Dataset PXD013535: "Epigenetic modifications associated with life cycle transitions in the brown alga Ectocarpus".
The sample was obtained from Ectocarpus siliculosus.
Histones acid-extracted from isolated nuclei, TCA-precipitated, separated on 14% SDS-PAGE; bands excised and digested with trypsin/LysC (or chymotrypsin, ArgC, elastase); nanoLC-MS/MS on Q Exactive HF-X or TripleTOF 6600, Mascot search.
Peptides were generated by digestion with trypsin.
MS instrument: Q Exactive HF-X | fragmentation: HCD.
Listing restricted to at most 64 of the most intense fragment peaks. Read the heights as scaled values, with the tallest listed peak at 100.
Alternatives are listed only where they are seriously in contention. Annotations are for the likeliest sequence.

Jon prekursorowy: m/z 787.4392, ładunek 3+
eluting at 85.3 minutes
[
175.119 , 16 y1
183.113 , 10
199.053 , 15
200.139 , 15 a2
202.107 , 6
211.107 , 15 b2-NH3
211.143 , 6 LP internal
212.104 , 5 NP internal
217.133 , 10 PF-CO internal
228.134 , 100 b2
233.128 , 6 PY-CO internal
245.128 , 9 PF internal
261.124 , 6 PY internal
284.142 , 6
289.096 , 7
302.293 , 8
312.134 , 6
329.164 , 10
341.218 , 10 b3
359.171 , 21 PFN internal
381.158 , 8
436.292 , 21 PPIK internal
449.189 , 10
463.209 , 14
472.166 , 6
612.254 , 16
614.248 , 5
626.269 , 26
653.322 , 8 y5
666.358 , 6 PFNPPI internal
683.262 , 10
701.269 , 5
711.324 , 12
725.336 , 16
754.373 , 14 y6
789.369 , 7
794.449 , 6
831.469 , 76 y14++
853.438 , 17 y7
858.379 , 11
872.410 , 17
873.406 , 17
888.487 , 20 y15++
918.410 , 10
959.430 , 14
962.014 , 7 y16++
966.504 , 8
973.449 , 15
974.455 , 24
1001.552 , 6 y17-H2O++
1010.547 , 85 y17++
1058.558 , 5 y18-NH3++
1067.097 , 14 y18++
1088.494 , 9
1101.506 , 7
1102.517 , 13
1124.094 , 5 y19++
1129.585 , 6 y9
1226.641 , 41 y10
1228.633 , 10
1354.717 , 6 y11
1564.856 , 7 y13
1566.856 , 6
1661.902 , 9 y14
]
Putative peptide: INLPFNPPIKPYIVTTTFER
Confidence: 99%
PTMs: none
Molecular formula: C113H174N26O29
Calculated mass: 2359.2940 Da
Backbone bonds with an ion: 14 of 19
Source protein: SnoaL-like domain-containing protein (Esi_0159_0010, D7FLC2)
Residues: 188-207
Protein's organism: Ectocarpus siliculosus
Precursor neutral mass: 2359.296 Da
Order not fixed by the main ion series: P8-I9, Y12-I13, T16-E19